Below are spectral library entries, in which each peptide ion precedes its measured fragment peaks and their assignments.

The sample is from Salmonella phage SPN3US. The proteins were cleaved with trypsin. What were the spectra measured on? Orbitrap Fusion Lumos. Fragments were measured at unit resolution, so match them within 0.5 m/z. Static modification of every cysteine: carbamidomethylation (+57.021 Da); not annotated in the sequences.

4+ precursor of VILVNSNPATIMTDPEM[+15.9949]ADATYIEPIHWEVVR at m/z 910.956
129.07	31	?
136.02	17	Imm-Y
175.13	38	y1
185.20	88	a2
186.22	25	?
199.24	16	?
213.20	100	b2
214.18	21	?
215.21	20	?
227.18	27	?
243.26	18	?
252.22	21	?
326.20	48	b3
327.27	21	?
328.28	18	?
373.25	19	y3
374.14	24	?
397.25	19	?
413.32	23	y6++
419.38	16	?
425.25	18	b4
496.40	42	?
502.28	22	y4
510.31	17	?
518.60	27	?
553.37	28	?
560.22	36	?
567.29	21	?
574.52	20	?
583.21	16	?
681.42	17	?
688.37	26	y5
689.46	23	?
712.40	16	a7
716.33	23	?
723.41	19	b7-NH3
725.01	78	y18+++
732.29	17	?
740.41	28	b7
741.50	20	?
771.70	16	?
825.49	17	y6
826.48	23	?
864.56	18	y14++
893.40	20	?
905.78	17	?
944.51	30	?
973.66	20	y16++
974.60	23	?
991.60	22	b10-H2O
992.50	21	?
993.46	16	?
1035.51	60	y8
1036.53	51	?
1037.44	21	?
1049.55	20	?
1054.73	27	?
1055.58	18	?
1086.77	48	y18++
1087.46	46	?
1088.23	34	?
1164.56	20	y9
1165.60	27	?
1195.03	18	y20++
How sure: 95%